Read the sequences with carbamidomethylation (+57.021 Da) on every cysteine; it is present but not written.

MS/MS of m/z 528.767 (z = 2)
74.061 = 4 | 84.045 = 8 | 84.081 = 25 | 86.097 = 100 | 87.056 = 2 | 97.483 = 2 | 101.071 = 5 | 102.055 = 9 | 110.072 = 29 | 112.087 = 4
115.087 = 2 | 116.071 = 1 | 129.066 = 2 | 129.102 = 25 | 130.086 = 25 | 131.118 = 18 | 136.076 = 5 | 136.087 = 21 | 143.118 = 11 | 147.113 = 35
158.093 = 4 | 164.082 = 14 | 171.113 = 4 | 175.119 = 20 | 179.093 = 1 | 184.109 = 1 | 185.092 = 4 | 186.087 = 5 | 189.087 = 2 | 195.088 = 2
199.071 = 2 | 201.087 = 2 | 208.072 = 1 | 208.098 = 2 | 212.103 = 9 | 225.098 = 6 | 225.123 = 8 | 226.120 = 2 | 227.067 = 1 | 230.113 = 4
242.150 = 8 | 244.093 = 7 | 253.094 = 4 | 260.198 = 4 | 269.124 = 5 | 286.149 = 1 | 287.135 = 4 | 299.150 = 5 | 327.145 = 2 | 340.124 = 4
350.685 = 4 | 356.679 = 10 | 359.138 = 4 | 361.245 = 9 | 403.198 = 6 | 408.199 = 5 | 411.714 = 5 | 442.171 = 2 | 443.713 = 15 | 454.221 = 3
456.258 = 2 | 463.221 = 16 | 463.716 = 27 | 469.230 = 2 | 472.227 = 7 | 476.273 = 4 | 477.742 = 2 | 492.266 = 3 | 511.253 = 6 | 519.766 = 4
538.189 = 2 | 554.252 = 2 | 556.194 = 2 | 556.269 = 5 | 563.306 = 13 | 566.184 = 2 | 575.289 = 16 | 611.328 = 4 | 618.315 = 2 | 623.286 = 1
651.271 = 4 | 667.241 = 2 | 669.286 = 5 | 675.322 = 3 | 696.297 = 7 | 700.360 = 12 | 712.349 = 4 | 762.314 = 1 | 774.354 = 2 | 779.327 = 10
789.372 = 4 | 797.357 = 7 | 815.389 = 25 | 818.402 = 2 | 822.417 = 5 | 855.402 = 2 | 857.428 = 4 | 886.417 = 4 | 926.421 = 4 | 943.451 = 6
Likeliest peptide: IQDHSDTLK
Posterior probability: 99%
Runners-up: nothing close
Molecular formula: C44H73N13O17
Bond coverage: 8 of 8
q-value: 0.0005
Taxon: Mus musculus
Stretches of unproven order: none
Explained peaks:
- y1+, 147.11
- y2+, 260.20
- y3+, 361.25
- y4+, 476.27
- y5+, 563.31
- y6+, 700.36
- y6++, 350.69
- y7+, 815.39
- y7++, 408.20
- y8+, 943.45
- y8++, 472.23
- b2+, 242.15
- b6+, 696.30
- y1-H2O+, 129.10
- y1-NH3+, 130.09
- y8-NH3+, 926.42
- y8-H2O++, 463.22
- y8-NH3++, 463.72
- b2-NH3+, 225.12
- b7-H2O+, 779.33
- precursor-H2O++, 519.77
- int. HS, 225.10
- int. QD, 244.09
- int. DH, 253.09
- int. DHS, 340.12
- imm(T), 74.06
- imm(Q-NH3), 84.05
- imm(K-NH3), 84.08
- imm(L/I), 86.10
- imm(Q), 101.07
- imm(H), 110.07

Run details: The sample comes from Mus musculus. Sample details: strain: Pkd1 flox/flox; Pax8rtTA; TetOCre; material: primary kidney cell culture; extract: anti-Anks3 immunoprecipitate, 75 kDa gel band. Enzyme used for proteolysis: trypsin. Spectra from Q Exactive Plus.